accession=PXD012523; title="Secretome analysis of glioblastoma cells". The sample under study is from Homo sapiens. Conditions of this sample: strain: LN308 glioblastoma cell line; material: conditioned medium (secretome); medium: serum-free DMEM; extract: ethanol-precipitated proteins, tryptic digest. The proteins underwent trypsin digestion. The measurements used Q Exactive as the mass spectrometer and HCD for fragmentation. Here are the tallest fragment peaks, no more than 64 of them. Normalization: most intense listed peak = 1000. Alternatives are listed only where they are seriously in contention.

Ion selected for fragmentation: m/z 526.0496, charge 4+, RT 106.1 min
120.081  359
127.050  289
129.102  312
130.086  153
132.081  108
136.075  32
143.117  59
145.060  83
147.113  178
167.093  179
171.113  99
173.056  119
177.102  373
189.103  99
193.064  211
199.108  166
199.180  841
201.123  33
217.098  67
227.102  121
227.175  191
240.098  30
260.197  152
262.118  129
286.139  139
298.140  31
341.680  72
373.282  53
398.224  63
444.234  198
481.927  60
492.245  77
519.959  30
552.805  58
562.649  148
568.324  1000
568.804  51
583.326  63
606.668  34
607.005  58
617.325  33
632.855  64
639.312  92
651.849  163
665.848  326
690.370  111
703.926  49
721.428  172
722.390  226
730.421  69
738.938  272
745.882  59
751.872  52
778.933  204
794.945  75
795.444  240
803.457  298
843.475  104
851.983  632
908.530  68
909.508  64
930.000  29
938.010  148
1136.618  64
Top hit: ILGDPEALRDLLNNH[Carbamidomethyl]ILK [0.70]
Precursor neutral mass: 2100.169 Da
Fragment annotation: 147.113 -> y1; 260.197 -> y2; 373.282 -> y3; 795.444 -> y6; 398.224 -> y6++; 908.530 -> y7; 738.938 -> y12++; 803.457 -> y13++; 851.983 -> y14++; 568.324 -> y14+++; 606.668 -> y15+++; 938.010 -> y16++; 227.175 -> b2; 129.102 -> y1-H2O; 130.086 -> y1-NH3; 730.421 -> y12-NH3++; 794.945 -> y13-NH3++; 843.475 -> y14-NH3++; 199.180 -> a2; 143.117 -> internal-LG-CO; 145.060 -> internal-GD-CO; 171.113 -> internal-LG; 173.056 -> internal-GD; 199.108 -> internal-PE-CO; 227.102 -> internal-PE; 286.139 -> internal-LGD; 298.140 -> internal-PEA; 607.005 -> y15+++ M+1